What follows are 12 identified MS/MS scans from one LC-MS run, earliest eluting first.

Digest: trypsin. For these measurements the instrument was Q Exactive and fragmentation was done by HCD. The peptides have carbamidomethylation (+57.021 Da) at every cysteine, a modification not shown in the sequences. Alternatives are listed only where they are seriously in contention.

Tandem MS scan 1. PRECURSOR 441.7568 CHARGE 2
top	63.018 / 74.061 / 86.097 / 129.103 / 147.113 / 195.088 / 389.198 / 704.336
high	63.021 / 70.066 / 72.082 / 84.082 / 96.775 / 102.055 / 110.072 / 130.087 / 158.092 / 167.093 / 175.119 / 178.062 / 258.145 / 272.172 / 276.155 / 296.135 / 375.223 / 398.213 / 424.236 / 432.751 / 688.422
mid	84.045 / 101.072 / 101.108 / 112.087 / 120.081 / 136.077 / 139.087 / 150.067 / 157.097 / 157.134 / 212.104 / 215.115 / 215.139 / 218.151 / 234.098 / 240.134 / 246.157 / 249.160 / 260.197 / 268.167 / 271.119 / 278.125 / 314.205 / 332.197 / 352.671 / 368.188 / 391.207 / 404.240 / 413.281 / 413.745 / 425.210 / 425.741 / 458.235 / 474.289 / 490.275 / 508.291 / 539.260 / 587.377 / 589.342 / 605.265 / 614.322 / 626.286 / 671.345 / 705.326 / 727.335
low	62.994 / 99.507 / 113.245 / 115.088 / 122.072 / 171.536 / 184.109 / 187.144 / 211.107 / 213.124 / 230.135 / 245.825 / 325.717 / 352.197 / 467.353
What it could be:
1) GHTIVVEK - near certain, 99%
PTMs: none | Calculated mass: 881.4971 Da | Share of listed intensity explained: 56%
Fragment assignments: imm(V) = 72.082, imm(T) = 74.061, imm(E-H2O) = 84.045, imm(K-NH3) = 84.082, imm(L/I) = 86.097, imm(K) = 101.108, imm(E) = 102.055, imm(H) = 110.072, y1-H2O = 129.103, y1-NH3 = 130.087, y1 = 147.113, a2 = 167.093, b2 = 195.088, y2-H2O = 258.145, y2 = 276.155, b3-H2O = 278.125, b3 = 296.135, internal-TIV = 314.205, internal-HTI = 352.197, y3 = 375.223, b4-H2O = 391.207, y7-H2O++ = 404.240, parent-H2O++ = 432.751, y4 = 474.289, b5-H2O = 490.275, b5 = 508.291, y5 = 587.377, b6-H2O = 589.342, y6 = 688.422

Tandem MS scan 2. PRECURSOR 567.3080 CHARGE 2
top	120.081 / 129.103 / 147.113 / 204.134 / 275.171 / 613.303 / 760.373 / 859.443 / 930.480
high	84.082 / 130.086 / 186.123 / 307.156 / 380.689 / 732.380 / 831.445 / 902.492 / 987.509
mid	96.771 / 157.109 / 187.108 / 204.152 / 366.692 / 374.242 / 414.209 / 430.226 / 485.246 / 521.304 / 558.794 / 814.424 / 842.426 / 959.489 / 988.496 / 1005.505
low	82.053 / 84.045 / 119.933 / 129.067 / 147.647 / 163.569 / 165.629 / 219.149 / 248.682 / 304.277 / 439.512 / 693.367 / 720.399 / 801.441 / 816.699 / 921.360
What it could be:
1) RQEAQFVAGK - near certain, 99%
PTMs: none | Calculated mass: 1132.5989 Da | Share of listed intensity explained: 88%
Fragment assignments: imm(E-H2O) = 84.045, imm(K-NH3) = 84.082, imm(F) = 120.081, internal-AG = 129.067, y1-H2O = 129.103, y1-NH3 = 130.086, y1 = 147.113, y2-H2O = 186.123, y2-NH3 = 187.108, y2 = 204.134, y3 = 275.171, b5++ = 307.156, y4 = 374.242, b6++ = 380.689, b3 = 414.209, b7++ = 430.226, b4 = 485.246, y5 = 521.304, parent-NH3++ = 558.794, b5 = 613.303, y7 = 720.399, a6 = 732.380, b6 = 760.373, y8-H2O = 831.445, b7 = 859.443, b8 = 930.480, y9-H2O = 959.489, b9 = 987.509

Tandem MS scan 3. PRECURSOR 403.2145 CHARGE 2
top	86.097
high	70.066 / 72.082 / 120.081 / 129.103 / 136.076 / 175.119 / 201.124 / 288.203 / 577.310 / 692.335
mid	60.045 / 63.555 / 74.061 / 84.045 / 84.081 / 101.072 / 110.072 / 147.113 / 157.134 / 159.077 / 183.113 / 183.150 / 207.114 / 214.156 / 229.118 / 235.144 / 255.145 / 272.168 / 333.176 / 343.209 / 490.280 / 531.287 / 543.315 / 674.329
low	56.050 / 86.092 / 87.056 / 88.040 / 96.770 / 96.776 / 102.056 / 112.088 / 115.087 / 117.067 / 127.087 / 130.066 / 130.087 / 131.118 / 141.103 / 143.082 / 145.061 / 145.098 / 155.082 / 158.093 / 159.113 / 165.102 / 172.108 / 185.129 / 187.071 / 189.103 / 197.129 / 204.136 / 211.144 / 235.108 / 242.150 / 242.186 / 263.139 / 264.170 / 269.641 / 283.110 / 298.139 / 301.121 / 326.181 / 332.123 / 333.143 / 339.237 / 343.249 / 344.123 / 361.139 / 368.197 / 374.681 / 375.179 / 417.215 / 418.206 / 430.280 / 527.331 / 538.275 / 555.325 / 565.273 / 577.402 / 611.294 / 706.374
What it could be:
1) LDSFAPR - near certain, 99%
PTMs: none | Calculated mass: 804.4130 Da | Share of listed intensity explained: 49%
Fragment assignments: imm(S) = 60.045, imm(P) = 70.066, imm(L/I) = 86.097, imm(D) = 88.040, imm(R-NH3) = 112.088, imm(F) = 120.081, y1-NH3 = 158.093, y1 = 175.119, a2 = 201.124, internal-SF-CO = 207.114, b2 = 229.118, internal-SF = 235.108, y2-NH3 = 255.145, b3-H2O = 298.139, y3-NH3 = 326.181, y3 = 343.209, y4 = 490.280, y5 = 577.310, y6-H2O = 674.329, y6 = 692.335

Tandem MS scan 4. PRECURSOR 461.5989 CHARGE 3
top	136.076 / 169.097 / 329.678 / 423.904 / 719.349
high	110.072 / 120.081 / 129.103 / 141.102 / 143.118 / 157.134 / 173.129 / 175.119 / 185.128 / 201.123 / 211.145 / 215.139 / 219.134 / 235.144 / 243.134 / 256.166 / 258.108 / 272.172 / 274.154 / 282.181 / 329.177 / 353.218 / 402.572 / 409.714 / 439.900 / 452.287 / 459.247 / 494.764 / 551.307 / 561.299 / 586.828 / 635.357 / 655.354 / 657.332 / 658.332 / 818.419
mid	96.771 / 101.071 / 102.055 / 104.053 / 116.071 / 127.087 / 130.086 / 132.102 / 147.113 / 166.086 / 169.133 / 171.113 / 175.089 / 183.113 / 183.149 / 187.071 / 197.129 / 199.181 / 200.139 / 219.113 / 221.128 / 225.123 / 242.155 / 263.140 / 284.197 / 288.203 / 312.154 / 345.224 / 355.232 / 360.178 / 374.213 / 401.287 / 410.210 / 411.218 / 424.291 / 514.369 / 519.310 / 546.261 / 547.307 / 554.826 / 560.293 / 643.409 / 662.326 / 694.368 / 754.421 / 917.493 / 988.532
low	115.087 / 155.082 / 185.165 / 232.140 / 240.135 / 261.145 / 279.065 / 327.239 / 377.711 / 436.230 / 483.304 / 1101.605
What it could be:
1) IPALAVVGDM[+15.9949]KPR - near certain, 99%
PTMs: oxidation on M10 | Calculated mass: 1381.7752 Da | Share of listed intensity explained: 42%
Fragment assignments: imm(M) = 104.053, y1 = 175.119, a2 = 183.149, b2 = 211.145, y4-CH4SO++ = 242.155, internal-ALA = 256.166, y2 = 272.172, y4++ = 274.154, b3 = 282.181, internal-LAV = 284.197, internal-PALA = 353.218, internal-ALAV = 355.232, y6++ = 360.178, y7-CH4SO++ = 377.711, y7++ = 409.714, y12+++ = 423.904, internal-PALAV = 452.287, y8++ = 459.247, y4-CH4SO = 483.304, y9++ = 494.764, y10-CH4SO++ = 519.310, y4 = 547.307, y10++ = 551.307, y11-CH4SO++ = 554.826, y11++ = 586.828, y12++ = 635.357, y6-CH4SO = 655.354, y5 = 662.326, y6 = 719.349, y7-CH4SO = 754.421, y7 = 818.419, y8 = 917.493, y9 = 988.532, y10 = 1101.605

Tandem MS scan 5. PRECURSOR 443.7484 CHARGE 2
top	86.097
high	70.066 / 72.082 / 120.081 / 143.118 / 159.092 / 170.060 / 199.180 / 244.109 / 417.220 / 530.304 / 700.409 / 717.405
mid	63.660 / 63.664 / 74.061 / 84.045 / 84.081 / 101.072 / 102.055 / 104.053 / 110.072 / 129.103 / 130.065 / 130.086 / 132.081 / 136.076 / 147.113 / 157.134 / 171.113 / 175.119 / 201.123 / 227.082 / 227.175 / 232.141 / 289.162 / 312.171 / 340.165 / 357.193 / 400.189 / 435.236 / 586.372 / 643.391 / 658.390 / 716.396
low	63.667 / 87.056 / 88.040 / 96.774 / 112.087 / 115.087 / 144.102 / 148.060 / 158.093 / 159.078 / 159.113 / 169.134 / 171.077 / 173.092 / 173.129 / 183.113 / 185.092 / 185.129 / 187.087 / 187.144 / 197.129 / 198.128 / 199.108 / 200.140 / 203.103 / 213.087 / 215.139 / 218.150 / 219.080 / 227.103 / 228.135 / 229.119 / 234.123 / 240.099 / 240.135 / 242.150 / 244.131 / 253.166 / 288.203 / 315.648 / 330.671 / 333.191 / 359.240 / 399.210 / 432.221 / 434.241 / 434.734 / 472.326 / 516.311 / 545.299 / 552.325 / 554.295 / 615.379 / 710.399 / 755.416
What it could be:
1) WGLIQGGR - near certain, 99%
PTMs: none | Calculated mass: 885.4821 Da | Share of listed intensity explained: 49%
Fragment assignments: imm(Q-NH3) = 84.045, imm(L/I) = 86.097, imm(Q) = 101.072, imm(R-NH3) = 112.087, internal-GL-CO = 143.118, y1-NH3 = 158.093, imm(W) = 159.092, internal-GL = 171.113, y1 = 175.119, internal-LI-CO = 199.180, internal-LI = 227.175, y2 = 232.141, internal-IQ = 242.150, b2 = 244.109, y3 = 289.162, b3 = 357.193, y4-H2O = 399.210, y4 = 417.220, parent-NH3++ = 435.236, y5 = 530.304, y6 = 643.391, y7 = 700.409

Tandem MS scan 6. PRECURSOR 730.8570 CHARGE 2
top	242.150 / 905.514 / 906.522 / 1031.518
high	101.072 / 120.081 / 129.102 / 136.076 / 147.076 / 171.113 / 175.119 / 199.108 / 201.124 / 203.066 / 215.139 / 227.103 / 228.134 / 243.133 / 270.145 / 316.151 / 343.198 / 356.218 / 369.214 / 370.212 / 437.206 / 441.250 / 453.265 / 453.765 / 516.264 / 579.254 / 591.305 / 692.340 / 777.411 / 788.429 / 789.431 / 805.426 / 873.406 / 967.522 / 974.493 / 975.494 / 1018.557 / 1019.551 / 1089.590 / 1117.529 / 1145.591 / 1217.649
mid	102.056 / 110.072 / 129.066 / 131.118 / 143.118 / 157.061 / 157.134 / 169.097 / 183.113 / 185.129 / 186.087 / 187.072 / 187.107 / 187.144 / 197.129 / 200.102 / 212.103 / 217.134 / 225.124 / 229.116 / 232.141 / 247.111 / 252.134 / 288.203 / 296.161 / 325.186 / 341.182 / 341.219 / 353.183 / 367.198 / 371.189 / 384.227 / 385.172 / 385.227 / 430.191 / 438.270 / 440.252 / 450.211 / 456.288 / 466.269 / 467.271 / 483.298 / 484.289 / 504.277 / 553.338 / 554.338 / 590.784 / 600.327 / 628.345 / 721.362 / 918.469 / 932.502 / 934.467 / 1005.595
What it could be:
1) SDLNPELLEQM[+15.9949]R - near certain, 99%
PTMs: oxidation on M11 | Calculated mass: 1459.6977 Da | Share of listed intensity explained: 20%
Fragment assignments: imm(Q) = 101.072, imm(E) = 102.056, y1 = 175.119, b2 = 203.066, b3 = 316.151, b4 = 430.191, y3 = 450.211, y8++ = 516.264, y4 = 579.254, y5-CH4SO = 628.345, y5 = 692.340, y6 = 805.426, y7 = 934.467, y8-CH4SO = 967.522, y8 = 1031.518

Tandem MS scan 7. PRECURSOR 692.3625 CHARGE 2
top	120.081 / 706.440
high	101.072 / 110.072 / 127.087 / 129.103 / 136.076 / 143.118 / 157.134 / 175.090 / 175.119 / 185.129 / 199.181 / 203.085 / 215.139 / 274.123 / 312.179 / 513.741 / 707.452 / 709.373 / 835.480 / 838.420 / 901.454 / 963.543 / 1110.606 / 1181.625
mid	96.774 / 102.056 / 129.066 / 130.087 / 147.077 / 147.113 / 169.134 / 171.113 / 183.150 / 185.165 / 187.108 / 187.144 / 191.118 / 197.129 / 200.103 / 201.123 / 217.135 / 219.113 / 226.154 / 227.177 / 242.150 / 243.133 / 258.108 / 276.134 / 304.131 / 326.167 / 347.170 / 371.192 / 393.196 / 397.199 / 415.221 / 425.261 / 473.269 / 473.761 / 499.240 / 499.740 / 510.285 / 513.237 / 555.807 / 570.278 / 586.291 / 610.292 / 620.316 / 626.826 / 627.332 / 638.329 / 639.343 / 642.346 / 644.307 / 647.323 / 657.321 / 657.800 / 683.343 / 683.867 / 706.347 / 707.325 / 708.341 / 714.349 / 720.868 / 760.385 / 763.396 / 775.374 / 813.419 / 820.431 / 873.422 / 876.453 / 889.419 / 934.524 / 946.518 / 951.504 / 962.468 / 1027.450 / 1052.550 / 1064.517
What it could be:
1) AMAFQEPALLHR - near certain, 99%
PTMs: none | Calculated mass: 1382.7129 Da | Share of listed intensity explained: 40%
Fragment assignments: imm(Q) = 101.072, imm(E) = 102.056, imm(H) = 110.072, imm(F) = 120.081, a2 = 175.090, y1 = 175.119, b2 = 203.085, b3 = 274.123, y2 = 312.179, internal-AFQ = 347.170, y3 = 425.261, y8-H2O++ = 473.269, y8-NH3++ = 473.761, y9++ = 555.807, y6 = 706.440, y7 = 835.480, y8-NH3 = 946.518, y8 = 963.543, y9 = 1110.606

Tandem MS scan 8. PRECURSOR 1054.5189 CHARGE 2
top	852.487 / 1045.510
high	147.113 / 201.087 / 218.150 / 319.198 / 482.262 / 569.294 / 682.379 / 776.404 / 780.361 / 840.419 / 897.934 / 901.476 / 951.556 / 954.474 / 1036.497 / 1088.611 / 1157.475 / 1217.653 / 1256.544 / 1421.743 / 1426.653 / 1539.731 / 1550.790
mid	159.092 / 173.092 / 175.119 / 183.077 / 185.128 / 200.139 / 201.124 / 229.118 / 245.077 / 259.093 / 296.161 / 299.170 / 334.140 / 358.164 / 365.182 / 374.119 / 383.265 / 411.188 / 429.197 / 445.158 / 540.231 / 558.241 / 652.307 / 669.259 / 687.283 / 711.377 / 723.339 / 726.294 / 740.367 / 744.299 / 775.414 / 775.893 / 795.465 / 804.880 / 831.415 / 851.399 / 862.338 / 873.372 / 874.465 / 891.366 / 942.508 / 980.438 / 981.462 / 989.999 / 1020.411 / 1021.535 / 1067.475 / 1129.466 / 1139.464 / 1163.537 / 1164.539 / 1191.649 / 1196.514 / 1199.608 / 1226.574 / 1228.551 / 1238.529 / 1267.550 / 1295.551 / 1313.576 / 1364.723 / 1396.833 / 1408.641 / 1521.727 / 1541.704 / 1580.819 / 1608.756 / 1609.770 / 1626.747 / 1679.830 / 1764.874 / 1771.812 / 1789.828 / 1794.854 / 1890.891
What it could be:
1) EALDEEGFEHVGIISYTAK - near certain, 99%
PTMs: none | Calculated mass: 2107.0110 Da | Share of listed intensity explained: 79%
Fragment assignments: y1 = 147.113, a2 = 173.092, b2-H2O = 183.077, internal-AL = 185.128, y2-H2O = 200.139, b2 = 201.087, y2-NH3 = 201.124, y2 = 218.150, internal-LD = 229.118, internal-DE = 245.077, internal-EE = 259.093, b3-H2O = 296.161, y3 = 319.198, internal-EGF = 334.140, internal-LDE = 358.164, internal-DEE = 374.119, internal-VGII = 383.265, b4-H2O = 411.188, b4 = 429.197, y4 = 482.262, b5-H2O = 540.231, b5 = 558.241, y5 = 569.294, y6 = 682.379, b6 = 687.283, y13++ = 711.377, b7-H2O = 726.294, b7 = 744.299, y14++ = 775.893, y7 = 795.465, b15-H2O++ = 804.880, y15-H2O++ = 831.415, y15++ = 840.419, y8 = 852.487, b8-H2O = 873.372, b8 = 891.366, y16++ = 897.934, y9 = 951.556, y17++ = 954.474, b18++ = 981.462, y18++ = 989.999, b9 = 1020.411, parent-H2O++ = 1045.510, y10 = 1088.611, b10-H2O = 1139.464, b10 = 1157.475, y11 = 1217.653, a11 = 1228.551, b11-H2O = 1238.529, b11 = 1256.544, b12-H2O = 1295.551, b12 = 1313.576, y12 = 1364.723, b13-H2O = 1408.641, y13 = 1421.743, b13 = 1426.653, b14-H2O = 1521.727, b14 = 1539.731, y14 = 1550.790, b15-H2O = 1608.756, b15-H2O isotope = 1609.770, y15 = 1679.830, b16-H2O = 1771.812, b16 = 1789.828, y16 = 1794.854, b17 = 1890.891

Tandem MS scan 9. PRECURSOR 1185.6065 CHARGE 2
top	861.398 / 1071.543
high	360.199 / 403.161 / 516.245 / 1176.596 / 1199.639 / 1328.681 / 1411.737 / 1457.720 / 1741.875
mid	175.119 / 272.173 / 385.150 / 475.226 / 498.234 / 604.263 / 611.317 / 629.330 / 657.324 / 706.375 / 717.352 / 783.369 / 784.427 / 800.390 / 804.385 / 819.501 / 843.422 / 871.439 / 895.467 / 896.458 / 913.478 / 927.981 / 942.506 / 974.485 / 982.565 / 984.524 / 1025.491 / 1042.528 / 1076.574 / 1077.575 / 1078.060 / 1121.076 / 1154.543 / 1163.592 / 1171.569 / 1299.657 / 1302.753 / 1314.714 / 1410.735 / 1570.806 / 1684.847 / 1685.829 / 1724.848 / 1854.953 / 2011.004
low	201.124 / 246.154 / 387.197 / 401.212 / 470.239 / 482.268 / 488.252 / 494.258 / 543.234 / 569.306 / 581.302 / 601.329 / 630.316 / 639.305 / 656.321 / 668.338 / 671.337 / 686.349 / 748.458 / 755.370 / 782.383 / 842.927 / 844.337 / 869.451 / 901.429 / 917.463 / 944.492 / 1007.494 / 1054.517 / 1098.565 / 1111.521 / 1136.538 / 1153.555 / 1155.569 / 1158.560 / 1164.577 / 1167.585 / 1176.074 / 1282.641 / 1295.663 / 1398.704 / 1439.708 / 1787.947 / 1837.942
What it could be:
1) ESWILGNLEEKPGLSIEDNAR - near certain, 99%
PTMs: none | Calculated mass: 2369.1863 Da | Share of listed intensity explained: 69%
Fragment assignments: y1 = 175.119, internal-LS = 201.124, y2 = 246.154, y3 = 360.199, b3-H2O = 385.150, b3 = 403.161, y4 = 475.226, a4 = 488.252, b4-H2O = 498.234, b4 = 516.245, y5 = 604.263, b5-H2O = 611.317, b5 = 629.330, b6-H2O = 668.338, b6 = 686.349, y6 = 717.352, b7-H2O = 782.383, b7-NH3 = 783.369, b7 = 800.390, y7 = 804.385, y15++ = 842.927, y15++ isotope = 843.422, y16++ = 871.439, b8-H2O = 895.467, b8-NH3 = 896.458, b8 = 913.478, y8 = 917.463, y17++ = 927.981, y9 = 974.485, y18++ = 984.524, b9-NH3 = 1025.491, b9 = 1042.528, y10-NH3 = 1054.517, y10 = 1071.543, y20++ = 1121.076, b10-H2O = 1153.555, b10-NH3 = 1154.543, b10 = 1171.569, parent-H2O++ = 1176.596, y11 = 1199.639, b11-NH3 = 1282.641, b11 = 1299.657, y12 = 1328.681, y13-H2O = 1439.708, y13 = 1457.720, y14 = 1570.806, y15 = 1684.847, y16-NH3 = 1724.848, y16 = 1741.875, y17-NH3 = 1837.942, y17 = 1854.953, b18 = 2011.004

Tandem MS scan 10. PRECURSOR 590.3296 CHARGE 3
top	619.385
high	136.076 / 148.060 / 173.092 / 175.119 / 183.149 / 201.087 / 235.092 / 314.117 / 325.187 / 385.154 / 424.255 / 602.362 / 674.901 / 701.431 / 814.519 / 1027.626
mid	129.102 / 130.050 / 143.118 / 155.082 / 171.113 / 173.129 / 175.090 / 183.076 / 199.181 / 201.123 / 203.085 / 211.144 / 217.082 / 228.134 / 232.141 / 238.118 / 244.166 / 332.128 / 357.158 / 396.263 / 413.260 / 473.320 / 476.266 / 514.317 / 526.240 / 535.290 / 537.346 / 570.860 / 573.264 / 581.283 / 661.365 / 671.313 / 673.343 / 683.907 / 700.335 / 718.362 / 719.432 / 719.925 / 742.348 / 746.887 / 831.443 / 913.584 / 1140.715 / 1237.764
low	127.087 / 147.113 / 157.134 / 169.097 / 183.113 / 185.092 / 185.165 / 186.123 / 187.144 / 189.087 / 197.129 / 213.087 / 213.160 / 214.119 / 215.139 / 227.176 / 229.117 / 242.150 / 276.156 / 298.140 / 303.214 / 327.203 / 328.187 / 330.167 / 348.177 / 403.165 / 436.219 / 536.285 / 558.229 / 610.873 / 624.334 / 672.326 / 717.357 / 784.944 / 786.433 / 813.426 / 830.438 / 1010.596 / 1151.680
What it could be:
1) EAMAEPLNVIVEAVKR - near certain, 99%
PTMs: none | Calculated mass: 1767.9553 Da | Share of listed intensity explained: 67%
Fragment assignments: internal-AV-CO = 143.118, internal-AV = 171.113, a2 = 173.092, internal-AM-CO = 175.090, y1 = 175.119, b2-H2O = 183.076, internal-PL-CO = 183.149, internal-VI-CO = 185.165, internal-NV-CO = 186.123, b2 = 201.087, internal-VE-CO = 201.123, internal-AM = 203.085, internal-PL = 211.144, internal-VI = 213.160, internal-NV = 214.119, internal-LN = 228.134, internal-VE = 229.117, internal-AEP = 298.140, y2 = 303.214, b3-H2O = 314.117, internal-PLN = 325.187, internal-LNV = 327.203, b3 = 332.128, b4-H2O = 385.154, b4 = 403.165, internal-PLNV = 424.255, y4 = 473.320, y9++ = 514.317, y10++ = 570.860, y5 = 602.362, y11-NH3++ = 610.873, y11++ = 619.385, y12-H2O++ = 674.901, y12++ = 683.907, y6 = 701.431, y13++ = 719.432, b7 = 742.348, y14++ = 784.944, y7 = 814.519, y8 = 913.584, y9-NH3 = 1010.596, y9 = 1027.626, y10 = 1140.715, y11 = 1237.764

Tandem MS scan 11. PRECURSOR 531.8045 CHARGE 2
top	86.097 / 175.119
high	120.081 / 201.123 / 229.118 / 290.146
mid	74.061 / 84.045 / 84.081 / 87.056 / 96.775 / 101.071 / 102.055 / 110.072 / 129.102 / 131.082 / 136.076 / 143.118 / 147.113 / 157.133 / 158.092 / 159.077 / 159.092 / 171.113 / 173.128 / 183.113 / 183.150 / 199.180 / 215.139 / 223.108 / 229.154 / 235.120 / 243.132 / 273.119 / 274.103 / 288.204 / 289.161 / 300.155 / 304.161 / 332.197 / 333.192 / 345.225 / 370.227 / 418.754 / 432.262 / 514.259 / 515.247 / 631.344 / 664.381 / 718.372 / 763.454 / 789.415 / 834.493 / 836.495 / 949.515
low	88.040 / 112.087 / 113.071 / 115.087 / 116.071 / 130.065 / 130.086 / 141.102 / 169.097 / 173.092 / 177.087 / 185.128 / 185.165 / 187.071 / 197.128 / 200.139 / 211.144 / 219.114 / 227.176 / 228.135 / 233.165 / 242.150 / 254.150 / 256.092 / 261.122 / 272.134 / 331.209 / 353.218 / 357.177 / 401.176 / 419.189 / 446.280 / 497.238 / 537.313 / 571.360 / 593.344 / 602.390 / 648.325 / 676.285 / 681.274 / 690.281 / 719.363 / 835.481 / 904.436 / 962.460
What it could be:
1) LDAVAFLWK - very likely, 95%
PTMs: none | Calculated mass: 1061.5910 Da | Share of listed intensity explained: 36%
Fragment assignments: imm(K-NH3) = 84.081, imm(L/I) = 86.097, imm(D) = 88.040, imm(F) = 120.081, y1-H2O = 129.102, y1-NH3 = 130.086, y1 = 147.113, imm(W) = 159.092, a2 = 201.123, b2 = 229.118, internal-AVA = 242.150, b3 = 300.155, internal-AFL = 332.197, y2 = 333.192, internal-DAVA = 357.177, y3 = 446.280, y4 = 593.344, y5 = 664.381, y6 = 763.454, y7 = 834.493, y8 = 949.515

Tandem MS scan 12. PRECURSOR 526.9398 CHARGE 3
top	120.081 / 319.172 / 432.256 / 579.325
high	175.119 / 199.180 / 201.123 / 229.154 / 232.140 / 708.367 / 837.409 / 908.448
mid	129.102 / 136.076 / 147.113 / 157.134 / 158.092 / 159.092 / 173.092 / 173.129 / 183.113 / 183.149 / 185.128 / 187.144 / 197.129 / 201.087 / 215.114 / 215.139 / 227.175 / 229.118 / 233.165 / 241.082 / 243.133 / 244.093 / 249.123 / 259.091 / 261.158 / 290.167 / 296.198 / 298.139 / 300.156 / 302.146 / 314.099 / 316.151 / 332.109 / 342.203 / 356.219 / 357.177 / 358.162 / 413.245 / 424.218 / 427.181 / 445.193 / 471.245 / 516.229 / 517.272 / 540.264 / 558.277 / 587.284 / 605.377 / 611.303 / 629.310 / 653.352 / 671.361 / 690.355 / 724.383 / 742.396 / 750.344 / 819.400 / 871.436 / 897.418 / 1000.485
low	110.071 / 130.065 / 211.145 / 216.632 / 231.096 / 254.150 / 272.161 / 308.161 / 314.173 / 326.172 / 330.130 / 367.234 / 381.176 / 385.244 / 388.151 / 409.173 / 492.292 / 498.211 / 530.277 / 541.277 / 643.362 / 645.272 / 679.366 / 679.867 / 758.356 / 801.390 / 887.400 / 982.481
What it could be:
1) LLEDSLAEEFLSGR - near certain, 99%
PTMs: none | Calculated mass: 1577.7937 Da | Share of listed intensity explained: 77%
Fragment assignments: imm(F) = 120.081, internal-LA-CO = 157.134, y1-NH3 = 158.092, internal-AE-CO = 173.092, internal-SL-CO = 173.129, y1 = 175.119, internal-SL-H2O = 183.113, internal-LA = 185.128, a2 = 199.180, internal-AE = 201.087, internal-SL = 201.123, y2-NH3 = 215.114, internal-LE-CO = 215.139, y4++ = 216.632, b2 = 227.175, internal-EE-CO = 231.096, y2 = 232.140, internal-FL-CO = 233.165, internal-EE-H2O = 241.082, internal-LE = 243.133, internal-SLA-H2O = 254.150, internal-EE = 259.091, internal-FL = 261.158, internal-SLA = 272.161, y5++ = 290.167, internal-DSL-H2O = 298.139, y3-NH3 = 302.146, internal-EDS-H2O = 314.099, internal-LAE = 314.173, internal-DSL = 316.151, y3 = 319.172, internal-AEE = 330.130, internal-EDS = 332.109, b3 = 356.219, internal-LED = 358.162, y4 = 432.256, internal-LEDS = 445.193, b4 = 471.245, b5-H2O = 540.264, b5 = 558.277, y5 = 579.325, a6 = 643.362, b6-H2O = 653.352, b6 = 671.361, y6-H2O = 690.355, y6 = 708.367, b7-H2O = 724.383, b7 = 742.396, y7-H2O = 819.400, y7 = 837.409, b8 = 871.436, y8 = 908.448, b9-H2O = 982.481, b9 = 1000.485